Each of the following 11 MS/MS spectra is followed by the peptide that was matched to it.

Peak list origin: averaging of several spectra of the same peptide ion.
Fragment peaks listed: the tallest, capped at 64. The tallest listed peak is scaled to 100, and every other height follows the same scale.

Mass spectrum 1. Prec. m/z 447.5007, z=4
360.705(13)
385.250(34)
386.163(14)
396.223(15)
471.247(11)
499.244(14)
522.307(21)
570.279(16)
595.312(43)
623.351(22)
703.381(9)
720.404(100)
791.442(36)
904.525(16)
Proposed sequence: AAQDIALAELAPTHPIR (prob. 0.99)
Explained intensity: 88%
Peak identities: 360.705: y(6)++; 385.250: y(3); 386.163: b(4); 396.223: y(7)++; 471.247: a(5); 499.244: b(5); 522.307: y(4); 570.279: b(6); 623.351: y(5); 703.381: y(6)-NH3; 720.404: y(6); 791.442: y(7); 904.525: y(8)

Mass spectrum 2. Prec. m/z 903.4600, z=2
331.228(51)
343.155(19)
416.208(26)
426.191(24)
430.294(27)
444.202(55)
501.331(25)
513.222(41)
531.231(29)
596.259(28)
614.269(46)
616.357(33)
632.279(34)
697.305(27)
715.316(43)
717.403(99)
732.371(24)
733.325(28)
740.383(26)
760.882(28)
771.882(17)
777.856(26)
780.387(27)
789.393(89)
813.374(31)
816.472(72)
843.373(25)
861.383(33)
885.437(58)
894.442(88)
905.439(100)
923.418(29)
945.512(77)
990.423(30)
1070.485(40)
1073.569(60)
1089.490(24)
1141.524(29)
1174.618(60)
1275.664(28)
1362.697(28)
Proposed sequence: DLGGTSTTQEVTDAVIAK (prob. 0.99)
Explained intensity: 76%
Peak identities: 331.228: y(3); 343.155: b(4); 416.208: a(5); 426.191: b(5)-H2O; 430.294: y(4); 444.202: b(5); 501.331: y(5); 513.222: b(6)-H2O; 531.231: b(6); 614.269: b(7)-H2O; 616.357: y(6); 632.279: b(7); 715.316: b(8)-H2O; 717.403: y(7); 732.371: y(14)++; 733.325: b(8); 760.882: y(15)++; 780.387: y(16)-H2O++; 789.393: y(16)++; 816.472: y(8); 843.373: b(9)-H2O; 861.383: b(9); 894.442: p-H2O++; 945.512: y(9); 990.423: b(10); 1073.569: y(10); 1089.490: b(11); 1174.618: y(11); 1275.664: y(12); 1362.697: y(13)

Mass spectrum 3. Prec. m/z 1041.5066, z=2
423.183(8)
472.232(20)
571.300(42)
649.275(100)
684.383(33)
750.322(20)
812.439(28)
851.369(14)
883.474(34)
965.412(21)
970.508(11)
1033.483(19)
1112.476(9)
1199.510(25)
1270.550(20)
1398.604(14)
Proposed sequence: AISAEVLQASFNTTPEM[+15.9949]EK (prob. 0.99)
Explained intensity: 96%
Peak identities: 423.183: y(3); 472.232: b(5); 571.300: b(6); 649.275: y(5); 684.383: b(7); 750.322: y(6); 812.439: b(8); 851.369: y(7); 883.474: b(9); 965.412: y(8); 970.508: b(10); 1112.476: y(9); 1199.510: y(10); 1270.550: y(11); 1398.604: y(12)

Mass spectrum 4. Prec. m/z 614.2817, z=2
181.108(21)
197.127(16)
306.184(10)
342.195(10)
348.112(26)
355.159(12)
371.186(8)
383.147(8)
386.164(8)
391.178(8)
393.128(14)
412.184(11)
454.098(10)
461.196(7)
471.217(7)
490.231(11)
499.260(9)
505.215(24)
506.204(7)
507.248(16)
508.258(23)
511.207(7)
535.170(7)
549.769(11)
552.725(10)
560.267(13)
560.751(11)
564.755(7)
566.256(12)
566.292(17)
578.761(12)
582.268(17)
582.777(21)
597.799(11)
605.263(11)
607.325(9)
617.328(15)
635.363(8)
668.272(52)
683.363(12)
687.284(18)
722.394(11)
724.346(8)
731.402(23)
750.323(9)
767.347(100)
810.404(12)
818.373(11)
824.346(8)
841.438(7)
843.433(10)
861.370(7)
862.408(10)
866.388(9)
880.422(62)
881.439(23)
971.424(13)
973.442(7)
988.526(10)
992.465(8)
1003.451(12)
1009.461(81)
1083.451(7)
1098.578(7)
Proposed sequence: AM[+15.9949]EIVYNDEK (prob. 0.99)
Explained intensity: 51%
Peak identities: 342.195: int. EIV; 348.112: b(3); 391.178: y(3); 393.128: int. YND; 461.196: b(4); 505.215: y(4); 560.267: b(5); 578.761: y(9)++; 582.268: p-CH4SO++; 582.777: p-CH4SO++ isotope; 605.263: p-H2O++; 668.272: y(5); 750.323: y(6)-NH3; 767.347: y(6); 862.408: y(7)-H2O; 880.422: y(7); 881.439: y(7) isotope; 992.465: y(8)-NH3; 1009.461: y(8)

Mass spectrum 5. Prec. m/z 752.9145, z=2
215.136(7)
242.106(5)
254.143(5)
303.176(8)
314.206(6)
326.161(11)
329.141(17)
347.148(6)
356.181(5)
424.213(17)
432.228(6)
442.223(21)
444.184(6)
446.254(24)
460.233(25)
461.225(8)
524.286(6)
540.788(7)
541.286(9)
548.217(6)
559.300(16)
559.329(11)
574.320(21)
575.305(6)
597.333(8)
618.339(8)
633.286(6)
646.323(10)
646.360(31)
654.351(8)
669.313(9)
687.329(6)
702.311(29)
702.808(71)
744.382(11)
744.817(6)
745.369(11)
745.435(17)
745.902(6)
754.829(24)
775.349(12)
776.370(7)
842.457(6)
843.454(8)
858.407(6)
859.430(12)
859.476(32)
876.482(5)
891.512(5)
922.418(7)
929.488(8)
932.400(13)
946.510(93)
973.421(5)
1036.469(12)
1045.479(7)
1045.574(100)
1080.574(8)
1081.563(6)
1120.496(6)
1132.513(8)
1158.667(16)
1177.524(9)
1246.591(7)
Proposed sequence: ASSTIVSNVSIDAIK (prob. 0.99)
Explained intensity: 53%
Peak identities: 215.136: int. TI; 314.206: y(3)-NH3; 329.141: b(4)-H2O; 347.148: b(4); 442.223: b(5)-H2O; 446.254: y(4); 460.233: b(5); 541.286: b(6)-H2O; 559.300: b(6); 559.329: y(5); 618.339: a(7); 646.323: b(7); 646.360: y(6); 744.382: p-NH3++; 745.435: y(7); 842.457: y(8)-NH3; 859.430: b(9); 859.476: y(8); 929.488: y(9)-NH3; 946.510: y(9); 1045.574: y(10); 1158.667: y(11)

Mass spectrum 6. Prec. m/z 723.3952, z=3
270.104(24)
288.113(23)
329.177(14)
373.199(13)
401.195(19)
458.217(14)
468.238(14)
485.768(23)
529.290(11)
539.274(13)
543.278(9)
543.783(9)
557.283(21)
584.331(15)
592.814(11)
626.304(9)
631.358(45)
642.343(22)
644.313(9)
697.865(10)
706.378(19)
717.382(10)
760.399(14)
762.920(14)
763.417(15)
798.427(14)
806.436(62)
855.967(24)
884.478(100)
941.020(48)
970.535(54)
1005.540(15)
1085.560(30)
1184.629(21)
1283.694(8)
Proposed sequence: ASELGVSLQVVDPLEPHHLK (prob. 0.99)
Explained intensity: 95%
Peak identities: 270.104: b(3)-H2O; 288.113: b(3); 329.177: int. SLQ; 373.199: a(4); 401.195: b(4); 458.217: b(5); 485.768: y(8)++; 529.290: a(6); 539.274: b(6)-H2O; 543.278: y(9)++; 543.783: y(9)++ isotope; 557.283: b(6); 592.814: y(10)++; 626.304: b(7)-H2O; 631.358: y(5); 642.343: y(11)++; 644.313: b(7); 697.865: y(12)-NH3++; 706.378: y(12)++; 717.382: p-H2O+++; 760.399: y(6); 762.920: y(13)++; 763.417: y(13)++ isotope; 806.436: y(14)++; 855.967: y(15)++; 884.478: y(16)++; 941.020: y(17)++; 970.535: y(8); 1005.540: y(18)++; 1085.560: y(9); 1184.629: y(10); 1283.694: y(11)

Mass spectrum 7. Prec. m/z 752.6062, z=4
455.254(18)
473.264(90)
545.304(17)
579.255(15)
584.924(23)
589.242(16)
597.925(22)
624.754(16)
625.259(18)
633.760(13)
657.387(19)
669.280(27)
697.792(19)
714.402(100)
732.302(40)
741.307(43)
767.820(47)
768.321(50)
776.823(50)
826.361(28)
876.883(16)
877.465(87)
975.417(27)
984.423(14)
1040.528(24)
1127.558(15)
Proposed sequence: DDVGHGTHTSSTAAGSAVTGASYYGLAPGTAK (prob. 0.90)
Explained intensity: 94%
Peak identities: 455.254: y(5)-H2O; 473.264: y(5); 584.924: b(19)+++; 589.242: b(12)-H2O++; 624.754: b(13)-H2O++; 625.259: b(13)-H2O++ isotope; 633.760: b(13)++; 657.387: y(7); 669.280: b(14)++; 697.792: b(15)++; 714.402: y(8); 732.302: b(16)-H2O++; 741.307: b(16)++; 767.820: b(17)-H2O++; 768.321: b(17)-H2O++ isotope; 776.823: b(17)++; 826.361: b(18)++; 876.883: b(19)++; 877.465: y(9); 975.417: b(22)-H2O++; 984.423: b(22)++; 1040.528: y(10); 1127.558: y(11)

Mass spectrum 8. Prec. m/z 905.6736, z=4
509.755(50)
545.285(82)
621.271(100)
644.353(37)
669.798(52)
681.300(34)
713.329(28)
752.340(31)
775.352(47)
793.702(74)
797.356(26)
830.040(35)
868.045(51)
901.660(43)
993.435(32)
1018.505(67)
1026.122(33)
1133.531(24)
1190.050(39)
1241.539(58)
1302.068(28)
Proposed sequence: [+42.0106]-AAAHYDREDGLPPSAPPHAAADAYDPNYVPDSVK (prob. 0.90)
Explained intensity: 76%
Peak identities: 509.755: y(9)++; 545.285: y(5); 621.271: b(11)++; 644.353: y(6); 669.798: b(12)++; 713.329: b(21)+++; 775.352: b(23)+++; 793.702: y(23)+++; 797.356: b(15)++; 868.045: b(25)+++; 1018.505: y(9); 1133.531: y(10); 1190.050: y(23)++; 1241.539: b(11)

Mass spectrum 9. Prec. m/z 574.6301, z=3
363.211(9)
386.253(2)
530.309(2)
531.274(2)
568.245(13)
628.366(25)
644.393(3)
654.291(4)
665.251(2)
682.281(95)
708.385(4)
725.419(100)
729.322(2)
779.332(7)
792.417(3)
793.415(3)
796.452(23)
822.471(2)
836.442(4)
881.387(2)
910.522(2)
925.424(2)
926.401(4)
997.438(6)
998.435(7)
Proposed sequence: DHPFANPFAPGSVPLR (prob. 0.90)
Explained intensity: 91%
Peak identities: 363.211: y(7)++; 568.245: b(5); 628.366: y(6); 654.291: a(6); 665.251: b(6)-NH3; 682.281: b(6); 708.385: y(7)-NH3; 725.419: y(7); 779.332: b(7); 796.452: y(8); 926.401: b(8); 997.438: b(9); 998.435: b(9) isotope

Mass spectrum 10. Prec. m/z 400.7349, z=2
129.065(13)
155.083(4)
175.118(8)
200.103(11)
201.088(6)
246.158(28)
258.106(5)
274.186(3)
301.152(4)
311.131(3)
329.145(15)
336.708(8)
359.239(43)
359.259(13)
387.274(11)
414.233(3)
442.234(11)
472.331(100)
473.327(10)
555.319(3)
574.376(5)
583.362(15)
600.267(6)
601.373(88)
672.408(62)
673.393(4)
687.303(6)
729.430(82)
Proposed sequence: AGAELLAR (prob. 0.99)
Explained intensity: 91%
Peak identities: 129.065: b(2); 175.118: y(1); 200.103: b(3); 201.088: int. AE; 246.158: y(2); 258.106: int. GAE; 301.152: a(4); 311.131: b(4)-H2O; 329.145: b(4); 336.708: y(6)++; 359.239: y(3); 414.233: a(5); 442.234: b(5); 472.331: y(4); 473.327: y(4) isotope; 555.319: b(6); 583.362: y(5)-H2O; 601.373: y(5); 672.408: y(6); 729.430: y(7)

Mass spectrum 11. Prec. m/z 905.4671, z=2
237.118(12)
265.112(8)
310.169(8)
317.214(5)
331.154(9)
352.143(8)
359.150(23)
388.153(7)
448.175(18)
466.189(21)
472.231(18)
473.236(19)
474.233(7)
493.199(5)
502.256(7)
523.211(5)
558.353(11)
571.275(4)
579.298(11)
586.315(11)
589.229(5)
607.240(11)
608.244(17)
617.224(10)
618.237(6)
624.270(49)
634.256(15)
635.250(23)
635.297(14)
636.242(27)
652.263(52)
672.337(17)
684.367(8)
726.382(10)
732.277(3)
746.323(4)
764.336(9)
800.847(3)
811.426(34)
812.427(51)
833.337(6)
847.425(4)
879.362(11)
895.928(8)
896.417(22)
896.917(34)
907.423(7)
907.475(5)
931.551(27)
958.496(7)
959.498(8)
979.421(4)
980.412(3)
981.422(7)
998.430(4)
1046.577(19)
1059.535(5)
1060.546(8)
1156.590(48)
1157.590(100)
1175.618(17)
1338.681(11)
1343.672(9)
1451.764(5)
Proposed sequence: DSGVLYEDPYIQIGLK (prob. 0.90)
Explained intensity: 21%
Peak identities: 317.214: y(3); 331.154: a(4); 359.150: b(4); 472.231: b(5); 502.256: int. PYIQ; 558.353: y(5); 635.297: b(6); 726.382: y(12)++; 746.323: b(7)-H2O; 764.336: b(7); 879.362: b(8); 931.551: y(8); 1046.577: y(9); 1175.618: y(10); 1338.681: y(11); 1451.764: y(12)

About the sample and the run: Sample species: Zea mays. The experiment used CID for fragmentation.